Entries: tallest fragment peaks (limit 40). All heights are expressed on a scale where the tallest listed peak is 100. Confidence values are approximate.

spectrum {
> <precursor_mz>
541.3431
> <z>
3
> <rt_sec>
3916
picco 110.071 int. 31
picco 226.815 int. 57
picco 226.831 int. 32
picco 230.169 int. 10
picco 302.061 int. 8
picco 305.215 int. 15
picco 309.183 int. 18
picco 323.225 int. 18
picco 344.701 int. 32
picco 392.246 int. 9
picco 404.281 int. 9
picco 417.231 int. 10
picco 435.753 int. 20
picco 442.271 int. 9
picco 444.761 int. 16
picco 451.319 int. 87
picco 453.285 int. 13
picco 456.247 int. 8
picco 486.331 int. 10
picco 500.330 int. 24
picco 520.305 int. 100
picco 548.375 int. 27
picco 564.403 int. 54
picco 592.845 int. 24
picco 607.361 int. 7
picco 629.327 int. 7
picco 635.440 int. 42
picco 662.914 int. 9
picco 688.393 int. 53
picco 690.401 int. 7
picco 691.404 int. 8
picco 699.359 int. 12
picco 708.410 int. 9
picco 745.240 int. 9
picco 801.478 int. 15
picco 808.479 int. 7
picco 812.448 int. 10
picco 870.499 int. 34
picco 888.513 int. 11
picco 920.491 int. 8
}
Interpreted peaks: y1+ +K(tmtpro) 451.319 | y2+ +I 564.403 | y3+ +A 635.440 | b1+ +(tmtpro)-S 392.246 | b2+ +Q 520.305 | b4+ +PA 688.393 | b5+ +L 801.478 | b6+ +S 888.513 | b6-H2O+ 870.499 | intact tag 305.215
Candidates, best first:
1) (tmtpro)-SQPALSVAIK(tmtpro) (prob. 99%)
Mods: a TMTpro tag on the N-terminus and a TMTpro tag on K10
Calculated mass: 1621.0060 Da
Precursor error: +0.9 ppm
Intensity explained: 47%
Bond coverage: 8 of 9
Protein's organism: Bdellovibrio bacteriovorus

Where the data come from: This sample is of Bdellovibrio bacteriovorus HD100 origin. Conditions of this sample: strain: HD100 and K-12 MG1655; material: cell pellet; genotype: wild type; medium: Ca/HEPES buffer. Digest: trypsin. The data come from Orbitrap Fusion Lumos.